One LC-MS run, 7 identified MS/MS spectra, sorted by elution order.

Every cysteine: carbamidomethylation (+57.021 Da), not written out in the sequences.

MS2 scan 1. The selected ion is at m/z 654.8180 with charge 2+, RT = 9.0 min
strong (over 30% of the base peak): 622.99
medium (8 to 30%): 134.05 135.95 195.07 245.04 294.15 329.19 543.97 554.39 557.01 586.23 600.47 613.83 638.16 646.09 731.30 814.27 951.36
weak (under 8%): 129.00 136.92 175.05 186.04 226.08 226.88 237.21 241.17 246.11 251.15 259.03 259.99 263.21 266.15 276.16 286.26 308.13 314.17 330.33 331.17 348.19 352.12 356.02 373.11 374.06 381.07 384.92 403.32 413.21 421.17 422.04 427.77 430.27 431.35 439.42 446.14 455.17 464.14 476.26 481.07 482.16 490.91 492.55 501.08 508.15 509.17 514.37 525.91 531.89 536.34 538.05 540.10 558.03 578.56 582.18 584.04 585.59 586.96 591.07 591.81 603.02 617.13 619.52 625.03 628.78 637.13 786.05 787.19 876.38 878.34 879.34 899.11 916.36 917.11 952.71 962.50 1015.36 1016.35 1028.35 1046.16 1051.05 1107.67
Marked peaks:
175.05,y1
329.19,y3
430.27,y4
600.47,y6
731.30,y7
878.34,y8
586.23,y11^2
195.07,b2
294.15,b3
276.16,b3-H2O
962.50,b9-H2O
266.15,a3
646.09,precursor-H2O^2
Match: HGVHM[Oxidation]MVATPGR, 90%; else HGVHMM[Oxidation]VATPGR, 10%
The peaks do not settle the modification site.
Monoisotopic mass: 1307.6227 Da | Share of listed intensity explained: 18% | Stretches of unproven order: V7-A8, P10-G11

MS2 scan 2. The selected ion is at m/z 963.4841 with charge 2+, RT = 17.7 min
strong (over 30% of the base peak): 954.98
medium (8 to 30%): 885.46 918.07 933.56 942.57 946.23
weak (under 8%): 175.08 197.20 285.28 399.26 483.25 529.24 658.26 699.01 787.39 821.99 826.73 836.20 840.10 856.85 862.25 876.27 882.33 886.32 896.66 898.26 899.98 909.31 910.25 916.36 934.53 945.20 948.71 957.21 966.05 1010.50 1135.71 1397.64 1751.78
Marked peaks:
175.08,y1
529.24,y5
787.39,y7
916.36,y8
1010.50,b10
1397.64,b13
1751.78,b17
876.27,b17^2
898.26,y8-H2O
Match: GRAPCAGPSREEELAAVR, 99%
Monoisotopic mass: 1924.9537 Da | Share of listed intensity explained: 7% | Stretches of unproven order: G1-R10, L14-V17

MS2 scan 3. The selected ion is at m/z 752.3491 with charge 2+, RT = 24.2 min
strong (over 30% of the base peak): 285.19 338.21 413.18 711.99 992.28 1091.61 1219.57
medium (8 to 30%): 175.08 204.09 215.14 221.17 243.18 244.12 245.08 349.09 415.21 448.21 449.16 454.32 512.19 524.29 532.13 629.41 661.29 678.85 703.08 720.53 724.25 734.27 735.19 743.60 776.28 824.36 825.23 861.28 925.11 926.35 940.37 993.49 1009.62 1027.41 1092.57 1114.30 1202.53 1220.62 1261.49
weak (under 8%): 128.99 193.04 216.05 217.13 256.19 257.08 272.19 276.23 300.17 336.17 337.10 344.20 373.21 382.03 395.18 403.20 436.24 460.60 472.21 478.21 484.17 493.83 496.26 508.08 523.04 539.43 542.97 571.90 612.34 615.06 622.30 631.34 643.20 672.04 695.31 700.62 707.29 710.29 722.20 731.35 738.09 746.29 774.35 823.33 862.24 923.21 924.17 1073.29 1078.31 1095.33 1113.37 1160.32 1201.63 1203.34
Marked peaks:
175.08,y1
403.20,y3
532.13,y4
661.29,y5
774.35,y6
861.28,y7
992.28,y8
1091.61,y9
1219.57,y10
678.85,y11^2
285.19,b2
413.18,b3
512.19,b4
643.20,b5
1201.63,y10-H2O
1202.53,y10-NH3
395.18,b3-H2O
257.08,a2
484.17,a4
743.60,precursor-H2O^2
862.24,y7+i
1092.57,y9+i
1203.34,y10-NH3+i
1220.62,y10+i
Match: M[Oxidation]HQVMSIEEVER, 99%
Monoisotopic mass: 1502.6857 Da | Share of listed intensity explained: 35% | Stretches of unproven order: V10-E11

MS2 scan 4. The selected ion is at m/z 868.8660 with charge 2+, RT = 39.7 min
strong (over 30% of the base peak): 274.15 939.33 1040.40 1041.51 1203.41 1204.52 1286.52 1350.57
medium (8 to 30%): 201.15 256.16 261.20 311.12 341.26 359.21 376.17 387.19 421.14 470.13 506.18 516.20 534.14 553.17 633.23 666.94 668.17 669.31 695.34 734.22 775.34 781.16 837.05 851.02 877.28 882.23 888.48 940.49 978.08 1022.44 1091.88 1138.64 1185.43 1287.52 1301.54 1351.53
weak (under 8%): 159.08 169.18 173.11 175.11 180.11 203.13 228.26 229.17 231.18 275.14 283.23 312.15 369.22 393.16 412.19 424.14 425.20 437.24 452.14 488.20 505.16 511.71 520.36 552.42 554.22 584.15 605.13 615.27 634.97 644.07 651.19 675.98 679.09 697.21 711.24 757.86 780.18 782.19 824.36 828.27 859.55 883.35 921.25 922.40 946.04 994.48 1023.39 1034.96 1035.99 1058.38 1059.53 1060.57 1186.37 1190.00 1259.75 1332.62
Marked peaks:
175.11,y1
274.15,y2
994.48,y8
1350.57,y11
675.98,y11^2
387.19,b4
516.20,b5
1058.38,b10
256.16,y2-H2O
1332.62,y11-H2O
666.94,y11-H2O^2
169.18,b2-H2O
369.22,b4-H2O
1040.40,b10-H2O
159.08,a2
359.21,a4
488.20,a5
1041.51,b10-H2O+i
1351.53,y11+i
Match: ADAEENLEDAM[Oxidation]EEVR, 95%
Monoisotopic mass: 1735.7207 Da | Share of listed intensity explained: 28% | Stretches of unproven order: A1-E4, N6-L7, E8-A10, M11-E13

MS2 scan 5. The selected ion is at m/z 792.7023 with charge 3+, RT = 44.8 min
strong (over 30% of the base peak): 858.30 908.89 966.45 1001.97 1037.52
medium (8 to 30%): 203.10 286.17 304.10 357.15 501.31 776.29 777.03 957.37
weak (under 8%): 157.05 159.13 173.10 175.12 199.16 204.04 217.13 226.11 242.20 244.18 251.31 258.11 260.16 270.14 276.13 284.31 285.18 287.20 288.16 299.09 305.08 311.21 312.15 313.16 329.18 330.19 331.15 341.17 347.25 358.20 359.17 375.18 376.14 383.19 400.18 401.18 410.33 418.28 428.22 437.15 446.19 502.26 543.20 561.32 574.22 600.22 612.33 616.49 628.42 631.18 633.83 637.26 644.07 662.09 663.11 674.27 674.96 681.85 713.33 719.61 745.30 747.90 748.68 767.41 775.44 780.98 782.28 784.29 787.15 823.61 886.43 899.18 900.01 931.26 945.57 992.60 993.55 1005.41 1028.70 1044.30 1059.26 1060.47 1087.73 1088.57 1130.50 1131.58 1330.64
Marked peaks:
501.31,y4
616.49,y5
745.30,y6
674.27,y12^2
747.90,y13^2
776.29,y14^2
858.30,y15^2
908.89,y16^2
966.45,y17^2
1001.97,y18^2
1087.73,y20^2
203.10,b2
304.10,b3
375.18,b4
446.19,b5
992.60,y18-H2O^2
286.17,b3-H2O
357.15,b4-H2O
428.22,b5-H2O
358.20,b4-H2O+i
376.14,b4+i
502.26,y4+i
Match: SDTAADTYGFSLSSVEEDGIRR, 99%
Monoisotopic mass: 2375.0877 Da | Share of listed intensity explained: 62% | Stretches of unproven order: S1-D2, S11-E16, G19-R22

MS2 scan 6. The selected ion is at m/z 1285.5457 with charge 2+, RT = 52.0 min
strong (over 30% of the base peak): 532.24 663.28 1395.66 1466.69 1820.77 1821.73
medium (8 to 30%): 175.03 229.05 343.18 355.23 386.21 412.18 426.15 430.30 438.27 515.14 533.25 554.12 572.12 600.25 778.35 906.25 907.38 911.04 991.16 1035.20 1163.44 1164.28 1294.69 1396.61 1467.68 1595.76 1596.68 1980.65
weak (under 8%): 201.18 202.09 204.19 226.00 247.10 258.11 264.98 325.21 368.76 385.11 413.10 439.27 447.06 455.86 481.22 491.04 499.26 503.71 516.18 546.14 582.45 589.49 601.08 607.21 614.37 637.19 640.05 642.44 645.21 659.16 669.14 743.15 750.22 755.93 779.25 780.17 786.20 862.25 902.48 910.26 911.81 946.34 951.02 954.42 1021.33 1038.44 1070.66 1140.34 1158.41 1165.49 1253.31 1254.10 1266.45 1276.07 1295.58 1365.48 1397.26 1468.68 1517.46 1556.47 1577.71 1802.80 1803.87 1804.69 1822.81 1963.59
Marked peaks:
175.03,y1
532.24,y4
663.28,y5
778.35,y6
906.25,y7
1035.20,y8
1163.44,y9
1294.69,y10
1395.66,y11
1466.69,y12
1595.76,y13
1820.77,y15
911.04,y15^2
1980.65,y16
991.16,y16^2
229.05,b2
343.18,b3
430.30,b4
750.22,b6
515.14,y4-NH3
645.21,y5-H2O
1577.71,y13-H2O
1802.80,y15-H2O
1803.87,y15-NH3
325.21,b3-H2O
412.18,b4-H2O
572.12,b5-H2O
1158.41,b10-NH3
1517.46,b13-H2O
201.18,a2
533.25,y4+i
779.25,y6+i
907.38,y7+i
1164.28,y9+i
1295.58,y10+i
1396.61,y11+i
1467.68,y12+i
1596.68,y13+i
1804.69,y15-NH3+i
1821.73,y15+i
Match: DINSCCPQEATMQEQDMPFLR, 99%
Monoisotopic mass: 2569.0706 Da | Share of listed intensity explained: 68% | Stretches of unproven order: D1-I2, P7-Q8, P18-L20

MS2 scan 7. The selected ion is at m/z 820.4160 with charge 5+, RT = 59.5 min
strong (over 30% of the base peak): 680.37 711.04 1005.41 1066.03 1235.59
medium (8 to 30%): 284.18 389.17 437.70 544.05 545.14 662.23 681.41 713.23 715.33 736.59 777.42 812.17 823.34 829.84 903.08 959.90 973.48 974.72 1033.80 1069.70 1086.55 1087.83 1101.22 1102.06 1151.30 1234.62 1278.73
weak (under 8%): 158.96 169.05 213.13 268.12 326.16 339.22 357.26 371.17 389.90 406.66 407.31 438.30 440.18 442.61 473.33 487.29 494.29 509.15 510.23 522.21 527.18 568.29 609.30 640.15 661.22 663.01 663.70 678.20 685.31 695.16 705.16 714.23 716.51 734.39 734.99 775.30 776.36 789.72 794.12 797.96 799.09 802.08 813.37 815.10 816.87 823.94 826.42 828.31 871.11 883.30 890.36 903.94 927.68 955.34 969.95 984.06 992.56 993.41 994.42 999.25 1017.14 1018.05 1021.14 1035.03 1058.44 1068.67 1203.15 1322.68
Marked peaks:
661.22,y5
736.59,y12^2
829.84,y13^2
903.08,y14^2
959.90,y15^2
1101.22,y18^2
1234.62,y21^2
522.21,b5
609.30,b6
680.37,b7
777.42,b8
389.17,b8^2
437.70,b9^2
973.48,b10
1086.55,b11
544.05,b11^2
1033.80,b22^2
662.23,b7-H2O
158.96,imm(W)
681.41,b7+i
Match: AVTLHSAPPVLPADSSSPAVAPDLFWGTYRPHVYFGM[Oxidation]K, 99%
Monoisotopic mass: 4097.0509 Da | Share of listed intensity explained: 31% | Stretches of unproven order: A1-H5, P12-S17, P18-V20, A21-P22, G27-V33, Y34-K38

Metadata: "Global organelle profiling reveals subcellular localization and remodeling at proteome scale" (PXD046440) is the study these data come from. Species in the dataset: Homo sapiens and Human coronavirus OC43. Sample conditions: strain: HEK293; material: cells. Cleavage enzyme: trypsin. MS instrument: Orbitrap Fusion Lumos | fragmentation: HCD. Fragments were measured at unit resolution, so match them within 0.5 m/z.